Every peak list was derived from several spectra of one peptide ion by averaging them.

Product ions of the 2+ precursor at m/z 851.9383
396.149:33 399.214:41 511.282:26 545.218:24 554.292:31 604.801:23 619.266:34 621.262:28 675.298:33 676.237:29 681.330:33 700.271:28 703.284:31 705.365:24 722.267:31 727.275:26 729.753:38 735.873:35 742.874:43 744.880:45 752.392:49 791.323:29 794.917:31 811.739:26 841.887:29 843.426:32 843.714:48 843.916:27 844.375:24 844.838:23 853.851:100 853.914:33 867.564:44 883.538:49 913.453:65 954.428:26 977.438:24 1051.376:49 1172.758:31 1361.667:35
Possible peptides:
1. DVKPHNVMIDHELR (confidence 60%)
Interpreted peaks: {"554.29": "y(4)", "735.87": "y(12)-H2O(2+)", "744.88": "y(12)(2+)", "843.43": "parent-NH3(2+)", "843.92": "parent-NH3(2+) 13C", "913.45": "y(7)"}

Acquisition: The sample under study is from Zea mays. Ions fragmented via CID.